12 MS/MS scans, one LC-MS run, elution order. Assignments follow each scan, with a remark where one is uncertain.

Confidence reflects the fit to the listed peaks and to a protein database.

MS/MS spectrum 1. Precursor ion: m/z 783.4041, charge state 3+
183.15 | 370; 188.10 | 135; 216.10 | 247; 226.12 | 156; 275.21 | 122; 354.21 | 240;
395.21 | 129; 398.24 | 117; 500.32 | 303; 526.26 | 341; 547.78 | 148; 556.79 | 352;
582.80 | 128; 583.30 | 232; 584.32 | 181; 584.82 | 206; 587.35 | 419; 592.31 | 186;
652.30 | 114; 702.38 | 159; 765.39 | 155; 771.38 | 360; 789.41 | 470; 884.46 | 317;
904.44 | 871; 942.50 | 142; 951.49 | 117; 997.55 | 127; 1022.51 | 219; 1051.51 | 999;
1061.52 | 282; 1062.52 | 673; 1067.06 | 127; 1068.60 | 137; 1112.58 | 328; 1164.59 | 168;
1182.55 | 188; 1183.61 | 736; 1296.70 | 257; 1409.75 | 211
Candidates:
1) NTTFHGILLDALFDSDSPQKK as its M+1 isotope [0.99]
Cleavages seen: 14 of 20; From protein: Fatty acid synthase (PSYICH_LOCUS15116, A0A9P0DBQ1); Neutral mass: 2347.190 Da (M+1 peak); Stretches of unproven order: N1-T2, T3-F4, H5-I7, P18-Q19
Peak annotations: a2 at 188.10 | b2 at 216.10 | internal PQ at 226.12 | y2 at 275.21 | internal PQK at 354.21 | y7^2+ at 395.21 | y4 at 500.32 | y9^2+ at 526.26 | b10-H2O^2+ at 547.78 | b10^2+ at 556.79 | y10^2+ at 582.80 | b11-H2O^2+ at 583.30 | y5 at 587.35 | b11^2+ at 592.31 | y6 at 702.38 | b7 at 771.38 | y7 at 789.41 | b8 at 884.46 | y8 at 904.44 | y17^2+ at 942.50 | b9 at 997.55 | y9 at 1051.51 | b10 at 1112.58 | y10 at 1164.59 | b11 at 1183.61 | b12 at 1296.70

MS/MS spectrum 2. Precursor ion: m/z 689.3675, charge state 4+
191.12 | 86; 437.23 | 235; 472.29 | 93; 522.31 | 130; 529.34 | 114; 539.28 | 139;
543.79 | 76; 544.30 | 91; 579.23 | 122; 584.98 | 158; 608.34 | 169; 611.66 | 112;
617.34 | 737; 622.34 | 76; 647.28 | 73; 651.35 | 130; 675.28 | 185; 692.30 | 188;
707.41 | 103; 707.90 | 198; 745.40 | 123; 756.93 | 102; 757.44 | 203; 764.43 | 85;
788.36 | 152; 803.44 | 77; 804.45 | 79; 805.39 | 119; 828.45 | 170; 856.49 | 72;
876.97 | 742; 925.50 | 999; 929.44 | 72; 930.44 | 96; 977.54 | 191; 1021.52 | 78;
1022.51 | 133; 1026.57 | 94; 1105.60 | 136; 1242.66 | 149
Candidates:
1) AFDNMLIVPPGSGIVHQVNLEYLAR as its M+1 isotope [0.99]
Cleavages seen: 12 of 24; From protein: Cytoplasmic aconitate hydratase (PSYICH_LOCUS13773, A0A9P0DBD9); Neutral mass: 2753.441 Da (M+1 peak); Stretches of unproven order: A1-M5, G11-V15, V18-N19, Y22-R25
Peak annotations: a2 at 191.12 | y4 at 522.31 | y9-H2O^2+ at 544.30 | b5 at 579.23 | y16^3+ at 584.98 | y17^3+ at 617.34 | y5 at 651.35 | b6-NH3 at 675.28 | b6 at 692.30 | y6 at 764.43 | b7-NH3 at 788.36 | b7 at 805.39 | y15^2+ at 828.45 | y16^2+ at 876.97 | y17^2+ at 925.50 | y8 at 977.54 | y9 at 1105.60 | y10 at 1242.66

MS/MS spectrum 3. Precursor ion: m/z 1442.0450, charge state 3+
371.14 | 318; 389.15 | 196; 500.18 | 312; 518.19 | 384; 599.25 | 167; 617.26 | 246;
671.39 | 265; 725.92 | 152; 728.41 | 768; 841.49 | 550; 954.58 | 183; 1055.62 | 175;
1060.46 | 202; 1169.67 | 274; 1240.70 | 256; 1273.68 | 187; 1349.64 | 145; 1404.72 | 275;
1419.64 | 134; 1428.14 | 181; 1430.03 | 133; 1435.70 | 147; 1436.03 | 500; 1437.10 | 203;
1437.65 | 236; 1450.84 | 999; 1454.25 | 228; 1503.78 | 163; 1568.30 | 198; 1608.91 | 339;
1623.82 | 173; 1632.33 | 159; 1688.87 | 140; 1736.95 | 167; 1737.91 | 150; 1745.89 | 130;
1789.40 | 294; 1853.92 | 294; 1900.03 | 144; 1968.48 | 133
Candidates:
1) EMQEVESNLQEVVFDHLHSTAYQGTPLANTILGPTANIR as its M+1 isotope [0.70]
2) EMQEVESN(+0.98)LQEVVFDHLHSTAYQGTPLANTILGPTANIR [0.25]
3) EMQEVESNLQ(+0.98)EVVFDHLHSTAYQGTPLANTILGPTANIR [0.05]
From protein: Mitochondrial-processing peptidase subunit beta (PSYICH_LOCUS8300, A0A9P0CSJ0); Neutral mass: 4323.113 Da (M+1 peak)
Peak annotations (best match): b3-H2O at 371.14 | b3 at 389.15 | b4-H2O at 500.18 | b4 at 518.19 | b5-H2O at 599.25 | b5 at 617.26 | y6 at 671.39 | y14^2+ at 725.92 | y7 at 728.41 | y8 at 841.49 | y9 at 954.58 | y10 at 1055.62 | b9 at 1060.46 | y11 at 1169.67 | y12 at 1240.70 | y24^2+ at 1273.68 | y26^2+ at 1404.72 | b25-H2O^2+ at 1428.14 | parent-H2O^3+ at 1435.70 | parent-NH3^3+ at 1436.03 | y14 at 1450.84 | y27^2+ at 1454.25 | y28^2+ at 1503.78 | y29^2+ at 1568.30 | y16 at 1608.91 | y30-NH3^2+ at 1623.82 | y30^2+ at 1632.33 | y31^2+ at 1688.87 | y17 at 1736.95 | y32^2+ at 1745.89 | y33^2+ at 1789.40 | y34^2+ at 1853.92 | y18 at 1900.03

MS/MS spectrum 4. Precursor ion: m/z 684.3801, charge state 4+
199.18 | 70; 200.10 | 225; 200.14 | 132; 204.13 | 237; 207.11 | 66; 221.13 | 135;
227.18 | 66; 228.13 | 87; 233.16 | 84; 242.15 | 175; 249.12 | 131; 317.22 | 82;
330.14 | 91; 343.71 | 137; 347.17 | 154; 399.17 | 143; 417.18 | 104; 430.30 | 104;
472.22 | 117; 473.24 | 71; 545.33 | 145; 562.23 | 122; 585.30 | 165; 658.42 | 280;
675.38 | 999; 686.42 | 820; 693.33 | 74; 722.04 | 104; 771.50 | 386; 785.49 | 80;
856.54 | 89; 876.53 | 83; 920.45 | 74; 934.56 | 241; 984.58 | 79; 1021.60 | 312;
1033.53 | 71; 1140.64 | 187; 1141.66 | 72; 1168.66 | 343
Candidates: no reliable match
Neutral mass: 2733.491 Da

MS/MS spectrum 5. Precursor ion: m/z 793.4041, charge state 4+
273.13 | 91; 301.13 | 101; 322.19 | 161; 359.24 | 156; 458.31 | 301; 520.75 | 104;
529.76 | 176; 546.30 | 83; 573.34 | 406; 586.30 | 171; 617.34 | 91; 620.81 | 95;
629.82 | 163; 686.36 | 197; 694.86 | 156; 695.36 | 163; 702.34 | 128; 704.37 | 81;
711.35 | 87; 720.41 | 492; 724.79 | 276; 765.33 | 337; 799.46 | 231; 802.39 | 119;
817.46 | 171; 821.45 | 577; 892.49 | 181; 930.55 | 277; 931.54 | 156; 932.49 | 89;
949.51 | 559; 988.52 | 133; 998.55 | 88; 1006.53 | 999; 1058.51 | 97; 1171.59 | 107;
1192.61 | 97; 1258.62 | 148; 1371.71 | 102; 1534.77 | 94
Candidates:
1) ISPFVTHNFSQLYSLENWGGATFDVALR as its M+1 isotope [0.85]
2) anything else [0.15]
Cleavages seen: 12 of 27; From protein: Pyruvate carboxylase (PSYICH_LOCUS11609, A0A9P0CYZ9); Neutral mass: 3169.587 Da (M+1 peak); Stretches of unproven order: I1-Q11, S14-N17, A26-R28
Peak annotations: internal NW-CO at 273.13 | internal NW at 301.13 | y3 at 359.24 | y4 at 458.31 | y5 at 573.34 | b11-H2O^2+ at 620.81 | b11^2+ at 629.82 | b12^2+ at 686.36 | y6 at 720.41 | b14-H2O^2+ at 802.39 | y7 at 821.45 | y8 at 892.49 | y9-NH3 at 932.49 | y9 at 949.51 | y10-H2O at 988.52 | y10 at 1006.53 | y11 at 1192.61 | b11 at 1258.62 | b12 at 1371.71 | b13 at 1534.77

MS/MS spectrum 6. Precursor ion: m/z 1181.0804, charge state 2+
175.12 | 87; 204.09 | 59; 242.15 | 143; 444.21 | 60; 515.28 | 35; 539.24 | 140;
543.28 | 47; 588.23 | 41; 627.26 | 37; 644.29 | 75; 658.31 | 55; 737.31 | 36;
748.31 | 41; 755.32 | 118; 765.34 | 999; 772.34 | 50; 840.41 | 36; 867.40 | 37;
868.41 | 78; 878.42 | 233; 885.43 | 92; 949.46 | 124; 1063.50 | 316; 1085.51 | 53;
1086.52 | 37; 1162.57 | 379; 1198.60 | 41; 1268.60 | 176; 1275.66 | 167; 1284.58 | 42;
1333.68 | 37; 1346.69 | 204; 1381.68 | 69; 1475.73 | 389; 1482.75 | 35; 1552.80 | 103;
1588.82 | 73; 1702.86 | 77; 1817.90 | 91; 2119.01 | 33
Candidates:
1) LQSDVDNIEAIVNALPEGC(+57.02)FR as its M+1 isotope [0.99]
Cleavages seen: 15 of 20; From protein: Laminin subunit gamma-1 (PSYICH_LOCUS1094, A0A9P0G280); Neutral mass: 2360.146 Da (M+1 peak); Stretches of unproven order: L1-Q2, S3-D4, P16-E17, G18-F20
Peak annotations: y1 at 175.12 | b2 at 242.15 | b4 at 444.21 | a5 at 515.28 | y4 at 539.24 | b5 at 543.28 | b6 at 658.31 | y6-NH3 at 748.31 | b7-NH3 at 755.32 | y6 at 765.34 | b7 at 772.34 | b8-NH3 at 868.41 | y7 at 878.42 | b8 at 885.43 | y8 at 949.46 | y9 at 1063.50 | b10 at 1085.51 | y10 at 1162.57 | b11 at 1198.60 | y11 at 1275.66 | y12 at 1346.69 | y13 at 1475.73 | b14 at 1482.75 | y14 at 1588.82 | y15 at 1702.86 | y16 at 1817.90 | y19 at 2119.01

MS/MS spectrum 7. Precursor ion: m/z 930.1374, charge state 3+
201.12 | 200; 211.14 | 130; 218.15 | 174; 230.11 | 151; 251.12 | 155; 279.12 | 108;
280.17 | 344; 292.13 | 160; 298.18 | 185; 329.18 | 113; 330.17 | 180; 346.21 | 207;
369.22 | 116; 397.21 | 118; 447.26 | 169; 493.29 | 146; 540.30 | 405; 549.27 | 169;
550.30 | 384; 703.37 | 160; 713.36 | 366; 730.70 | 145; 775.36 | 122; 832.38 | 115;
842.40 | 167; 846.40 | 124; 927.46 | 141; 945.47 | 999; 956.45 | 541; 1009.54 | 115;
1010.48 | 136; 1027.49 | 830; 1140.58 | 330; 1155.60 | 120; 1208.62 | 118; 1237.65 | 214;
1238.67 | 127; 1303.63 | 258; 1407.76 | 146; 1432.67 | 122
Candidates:
1) VAYQSPEGIPISLEYIANEYGFQAK as its M+1 isotope [0.99]
Cleavages seen: 16 of 24; From protein: Uncharacterized protein (PSYICH_LOCUS4081, A0A9P0G5H0); Neutral mass: 2787.390 Da (M+1 peak); Stretches of unproven order: V1-S5, P6-E7, P10-I11, S12-L13, A24-K25
Peak annotations: y2-NH3 at 201.12 | internal IP at 211.14 | y2 at 218.15 | internal PIS-H2O at 280.17 | internal YQ at 292.13 | internal PIS at 298.18 | y3-NH3 at 329.18 | internal SLE at 330.17 | y3 at 346.21 | internal PEGI at 397.21 | y4 at 493.29 | internal PISLE at 540.30 | b5 at 549.27 | y5 at 550.30 | internal PISLEY at 703.37 | y6 at 713.36 | b7 at 775.36 | b8 at 832.38 | y7 at 842.40 | b9-H2O at 927.46 | b9 at 945.47 | y8 at 956.45 | y9 at 1027.49 | y10 at 1140.58 | b11 at 1155.60 | y11 at 1303.63 | y12 at 1432.67

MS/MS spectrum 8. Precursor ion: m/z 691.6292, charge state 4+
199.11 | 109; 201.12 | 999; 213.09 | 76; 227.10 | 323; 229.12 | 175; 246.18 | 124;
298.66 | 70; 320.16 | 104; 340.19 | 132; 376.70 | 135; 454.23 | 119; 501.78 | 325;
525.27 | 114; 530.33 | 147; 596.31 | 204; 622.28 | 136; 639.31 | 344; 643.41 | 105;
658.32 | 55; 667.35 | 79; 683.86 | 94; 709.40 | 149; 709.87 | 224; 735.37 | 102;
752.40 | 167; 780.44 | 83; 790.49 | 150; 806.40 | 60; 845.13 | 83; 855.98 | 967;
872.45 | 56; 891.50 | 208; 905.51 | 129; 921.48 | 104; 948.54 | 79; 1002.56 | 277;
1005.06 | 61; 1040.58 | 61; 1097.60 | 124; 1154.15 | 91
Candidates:
1) DIPEINANLAPIRNDLPDFINAVVK as its M+2 isotope [0.99]
Cleavages seen: 14 of 24; From protein: Uncharacterized protein (PSYICH_LOCUS3231, A0A9P0CLP0); Neutral mass: 2762.488 Da (M+2 peak); Stretches of unproven order: D1-I2, P3-E4, N8-L9, P11-R13, N14-L16, N21-V23, V24-K25
Peak annotations: internal PE-CO at 199.11 | a2 at 201.12 | internal PD at 213.09 | internal PE at 227.10 | b2 at 229.12 | y2 at 246.18 | internal IPE at 340.19 | internal PEIN at 454.23 | y9^2+ at 501.78 | internal PEINA at 525.27 | y5 at 530.33 | internal PIRND at 596.31 | internal PEINAN at 639.31 | y6 at 643.41 | internal PDFINA at 658.32 | b13^2+ at 709.40 | b7-H2O at 735.37 | y7 at 790.49 | y23^3+ at 845.13 | y15^2+ at 855.98 | y16^2+ at 891.50 | y8 at 905.51 | y9 at 1002.56 | y18^2+ at 1005.06 | y19^2+ at 1040.58 | y20^2+ at 1097.60 | y21^2+ at 1154.15

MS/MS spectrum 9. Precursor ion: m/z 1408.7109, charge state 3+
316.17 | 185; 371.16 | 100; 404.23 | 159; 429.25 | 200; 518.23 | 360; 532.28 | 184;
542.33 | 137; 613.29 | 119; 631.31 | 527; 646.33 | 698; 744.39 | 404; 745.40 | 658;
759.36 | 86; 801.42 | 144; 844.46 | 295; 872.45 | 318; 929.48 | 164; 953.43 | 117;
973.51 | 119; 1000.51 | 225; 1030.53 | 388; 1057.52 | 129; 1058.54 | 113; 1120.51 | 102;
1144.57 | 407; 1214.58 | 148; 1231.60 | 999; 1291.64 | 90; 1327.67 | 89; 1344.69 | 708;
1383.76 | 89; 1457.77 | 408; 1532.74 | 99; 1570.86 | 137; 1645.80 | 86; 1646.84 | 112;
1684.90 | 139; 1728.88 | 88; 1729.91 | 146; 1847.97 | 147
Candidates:
1) SDPAFIIGAGAGPNTYIGVNC(+57.02)EGIYNLLLSNGEVVNQQTR as its M+2 isotope [0.90]
2) SDPAFIIGAGAGPNTYIGVN(+0.98)C(+57.02)EGIYNLLLSNGEVVNQQTR as its M+1 isotope [0.05]
Cleavages seen: 24 of 39; From protein: DUF1907 domain-containing protein (PSYICH_LOCUS12050, A0A9P0D0Y3); Neutral mass: 4223.111 Da (M+2 peak); Stretches of unproven order: S1-A4, P13-Y16, I17-I24, Q38-R40
Peak annotations (best match): internal PAF at 316.17 | b4 at 371.16 | y3 at 404.23 | internal PAFI at 429.25 | b5 at 518.23 | y4 at 532.28 | internal PAFII at 542.33 | b6-H2O at 613.29 | b6 at 631.31 | y5 at 646.33 | b7 at 744.39 | y6 at 745.40 | b8 at 801.42 | y7 at 844.46 | b9 at 872.45 | b10 at 929.48 | y8 at 973.51 | b11 at 1000.51 | y9 at 1030.53 | b12 at 1057.52 | y10 at 1144.57 | y11-NH3 at 1214.58 | y11 at 1231.60 | y12-NH3 at 1327.67 | y12 at 1344.69 | y13 at 1457.77 | b16 at 1532.74 | y14 at 1570.86 | y15 at 1684.90 | y16 at 1847.97

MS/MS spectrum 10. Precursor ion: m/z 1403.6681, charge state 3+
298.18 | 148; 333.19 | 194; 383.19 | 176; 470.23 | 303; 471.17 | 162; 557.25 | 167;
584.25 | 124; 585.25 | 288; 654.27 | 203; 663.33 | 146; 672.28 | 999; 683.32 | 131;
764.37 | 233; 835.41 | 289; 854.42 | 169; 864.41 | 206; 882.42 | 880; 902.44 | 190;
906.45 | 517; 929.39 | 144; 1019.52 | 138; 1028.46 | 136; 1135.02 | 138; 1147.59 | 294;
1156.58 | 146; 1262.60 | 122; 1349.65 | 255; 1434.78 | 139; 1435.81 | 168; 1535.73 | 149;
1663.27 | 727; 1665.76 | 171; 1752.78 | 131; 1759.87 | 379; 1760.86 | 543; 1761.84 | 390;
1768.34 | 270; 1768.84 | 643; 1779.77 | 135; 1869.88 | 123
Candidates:
1) SPLGDSDPIPNQNLVEYVFKDVDEWSDQIAATC(+57.02)AVTGR as its M+2 isotope [0.30]
2) SPLGDSDPIPNQN(+0.98)LVEYVFKDVDEWSDQIAATC(+57.02)AVTGR as its M+1 isotope [0.25]
3) SPLGDSDPIPN(+0.98)QNLVEYVFKDVDEWSDQIAATC(+57.02)AVTGR as its M+1 isotope [0.25]
4) SPLGDSDPIPNQ(+0.98)NLVEYVFKDVDEWSDQIAATC(+57.02)AVTGR as its M+1 isotope [0.05]
From protein: Luciferin 4-monooxygenase (PSYICH_LOCUS7509, A0A9P0CUF8); Neutral mass: 4207.982 Da (M+2 peak)
Peak annotations (best match): b3 at 298.18 | y3 at 333.19 | internal PLGD at 383.19 | b5 at 470.23 | b6 at 557.25 | internal PLGDSD at 585.25 | b7-H2O at 654.27 | y6 at 663.33 | b7 at 672.28 | y7 at 764.37 | y8 at 835.41 | a9 at 854.42 | b9-H2O at 864.41 | b9 at 882.42 | y9 at 906.45 | y10 at 1019.52 | y20^2+ at 1135.02 | y11 at 1147.59 | b21-NH3^2+ at 1156.58 | y12 at 1262.60 | y13 at 1349.65 | y14 at 1535.73 | y29^2+ at 1663.27 | y31-NH3^2+ at 1759.87 | y31^2+ at 1768.34 | y31^2+ M+1 at 1768.84 | y16 at 1779.77

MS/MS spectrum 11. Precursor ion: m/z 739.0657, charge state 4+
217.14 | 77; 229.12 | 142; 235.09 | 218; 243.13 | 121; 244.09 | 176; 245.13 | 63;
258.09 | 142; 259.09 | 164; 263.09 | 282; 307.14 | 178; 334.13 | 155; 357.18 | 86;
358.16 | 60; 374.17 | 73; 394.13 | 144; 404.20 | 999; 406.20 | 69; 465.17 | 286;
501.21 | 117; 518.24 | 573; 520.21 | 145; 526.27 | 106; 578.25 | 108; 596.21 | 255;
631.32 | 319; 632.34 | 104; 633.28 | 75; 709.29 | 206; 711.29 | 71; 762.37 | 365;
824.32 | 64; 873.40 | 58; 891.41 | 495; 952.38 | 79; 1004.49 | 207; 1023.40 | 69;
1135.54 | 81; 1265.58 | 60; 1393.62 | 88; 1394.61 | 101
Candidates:
1) MMMAMIDQAC(+57.02)SSTVEEMLEMLNPC(+57.02)K as its M+3 isotope [0.99]
Cleavages seen: 17 of 24; From protein: Uncharacterized protein (PSYICH_LOCUS2983, A0A9P0CMK9); Neutral mass: 2952.234 Da (M+3 peak); Stretches of unproven order: C10-V14, C24-K25
Peak annotations: internal MI-CO at 217.14 | internal ID at 229.12 | a2 at 235.09 | internal LE at 243.13 | internal DQ at 244.09 | internal MI at 245.13 | internal PC(+57.02) at 258.09 | internal EE at 259.09 | b2 at 263.09 | y2 at 307.14 | internal MMA at 334.13 | internal IDQ at 357.18 | internal VEE at 358.16 | internal EML at 374.17 | b3 at 394.13 | y3 at 404.20 | b4 at 465.17 | y4-NH3 at 501.21 | y4 at 518.24 | b5 at 596.21 | y5 at 631.32 | b6 at 709.29 | y6 at 762.37 | b7 at 824.32 | y7-H2O at 873.40 | y7 at 891.41 | b8 at 952.38 | y8 at 1004.49 | b9 at 1023.40 | y9 at 1135.54 | y11 at 1393.62 | y11 M+1 at 1394.61

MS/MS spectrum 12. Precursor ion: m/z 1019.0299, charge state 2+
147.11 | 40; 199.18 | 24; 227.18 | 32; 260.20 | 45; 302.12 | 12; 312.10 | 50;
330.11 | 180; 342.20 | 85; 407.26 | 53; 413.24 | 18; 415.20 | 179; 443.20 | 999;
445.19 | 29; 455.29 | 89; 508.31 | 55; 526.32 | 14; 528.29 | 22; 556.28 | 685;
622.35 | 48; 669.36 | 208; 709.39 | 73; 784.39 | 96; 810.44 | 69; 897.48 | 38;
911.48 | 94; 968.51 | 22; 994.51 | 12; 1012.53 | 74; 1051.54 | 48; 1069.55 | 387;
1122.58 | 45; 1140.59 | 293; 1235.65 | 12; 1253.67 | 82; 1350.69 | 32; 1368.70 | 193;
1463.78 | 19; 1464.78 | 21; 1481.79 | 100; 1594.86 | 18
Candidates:
1) C(+39.99)SVLLLDIAGTTTSNTFLK [0.70]
2) anything else [0.30]
Neutral mass: 2036.045 Da
Peak annotations: y1 at 147.11 | internal LL-CO at 199.18 | internal LL at 227.18 | y2 at 260.20 | a3 at 302.12 | b3-H2O at 312.10 | b3 at 330.11 | internal LLD at 342.20 | y3 at 407.26 | internal LDIA at 413.24 | a4 at 415.20 | b4 at 443.20 | internal LLLD at 455.29 | y4 at 508.31 | a5 at 528.29 | b5 at 556.28 | y5 at 622.35 | b6 at 669.36 | y6 at 709.39 | b7 at 784.39 | y7 at 810.44 | b8 at 897.48 | y8 at 911.48 | b9 at 968.51 | y9-H2O at 994.51 | y9 at 1012.53 | y10-H2O at 1051.54 | y10 at 1069.55 | y11-H2O at 1122.58 | y11 at 1140.59 | y12-H2O at 1235.65 | y12 at 1253.67 | y13-H2O at 1350.69 | y13 at 1368.70 | y14-H2O at 1463.78 | y14-H2O M+1 at 1464.78 | y14 at 1481.79 | y15 at 1594.86

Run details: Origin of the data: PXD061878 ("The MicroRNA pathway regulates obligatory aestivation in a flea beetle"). The biological source of the sample is Psylliodes chrysocephalus. Experimental condition: material: whole body, adult females (pool of 4). Enzyme used for proteolysis: trypsin. Acquisition details: instrument Q Exactive, fragmentation HCD.